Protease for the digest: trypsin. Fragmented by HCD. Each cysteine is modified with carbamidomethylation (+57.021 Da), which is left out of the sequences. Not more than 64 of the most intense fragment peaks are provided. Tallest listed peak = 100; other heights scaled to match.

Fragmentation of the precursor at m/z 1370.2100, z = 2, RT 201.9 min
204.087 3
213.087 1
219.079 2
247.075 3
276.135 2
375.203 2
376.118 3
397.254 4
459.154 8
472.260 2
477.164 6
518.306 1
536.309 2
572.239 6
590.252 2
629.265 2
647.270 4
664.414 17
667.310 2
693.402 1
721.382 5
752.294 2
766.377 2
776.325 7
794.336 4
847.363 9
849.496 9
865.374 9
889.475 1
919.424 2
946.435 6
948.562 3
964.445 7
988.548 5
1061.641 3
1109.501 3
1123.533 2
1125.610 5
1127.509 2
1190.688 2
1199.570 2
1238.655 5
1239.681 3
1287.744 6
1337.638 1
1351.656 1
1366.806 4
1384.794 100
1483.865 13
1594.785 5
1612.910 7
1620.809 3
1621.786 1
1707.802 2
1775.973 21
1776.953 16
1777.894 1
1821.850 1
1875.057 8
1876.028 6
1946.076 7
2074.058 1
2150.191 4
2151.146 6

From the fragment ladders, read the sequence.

The precursor at m/z 1370.2100, charge 2+, has a neutral mass of 2738.405 Da.

From the C-terminus, the y series, with water plus one proton (19.018) as its origin:
y(n) 397.254: +378.236 = residues not identified by this step
y(n) 664.414: +267.160 = residues not identified by this step
y(n) 849.496: +185.082 = a gap that may be A + N, or G + Q (this step gives no order)
y(n) 948.562: +99.066 = V
y(n) 1061.641: +113.079 = L/I
y(n) 1190.688: +129.047 = E
y(n) 1287.744: +97.056 = P
y(n) 1384.794: +97.050 = P
y(n) 1483.865: +99.071 = V
y(n) 1612.910: +129.045 = E
y(n) 1775.973: +163.063 = Y
y(n) 1875.057: +99.084 = V
y(n) 1946.076: +71.019 = A
Gap from the last y ion to MH+: 793.34 = residues not identified by this step

The b series is read from the N-terminus and starts from a proton (1.007):
b2 247.075: +246.068 = a gap that may be D + M (this step gives no order)
b3 376.118: +129.043 = E
b4 477.164: +101.046 = T
b5 590.252: +113.088 = L/I
b6 647.270: +57.018 = G
b7 794.336: +147.066 = F
b8 865.374: +71.038 = A
b9 964.445: +99.071 = V
b10 1127.509: +163.064 = Y

These singly charged ions give only part of the sequence: (246.068 Da)ETLGFAVYEVPPELV(185.082 Da)(267.160 Da)(378.236 Da). L stands for leucine or isoleucine, which have the same mass.

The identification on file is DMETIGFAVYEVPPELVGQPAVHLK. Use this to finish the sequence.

246.068 = DM (calculated 246.067)
185.082 = GQ (calculated 185.080)
267.160 = PAV (calculated 267.158)
378.236 = HLK (calculated 378.238)
The whole peptide comes to 2738.399 Da, against 2738.405 measured.

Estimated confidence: secure, 99%
Peak labels: 219.079 [a2] | 247.075 [b2] | 276.135 [int(GFA)] | 375.203 [int(GFAV)] | 376.118 [b3] | 397.254 [y3] | 459.154 [b4-H2O] | 477.164 [b4] | 518.306 [int(PAVHL)] | 536.309 [int(PPELV)] | 572.239 [b5-H2O] | 590.252 [b5] | 629.265 [b6-H2O] | 647.270 [b6] | 664.414 [y6] | 776.325 [b7-H2O] | 794.336 [b7] | 847.363 [b8-H2O] | 849.496 [y8] | 865.374 [b8] | 946.435 [b9-H2O] | 948.562 [y9] | 964.445 [b9] | 1061.641 [y10] | 1109.501 [b10-H2O] | 1127.509 [b10] | 1190.688 [y11] | 1238.655 [y23-NH3++] | 1287.744 [y12] | 1384.794 [y13] | 1483.865 [y14] | 1612.910 [y15] | 1775.973 [y16] | 1875.057 [y17] | 1946.076 [y18]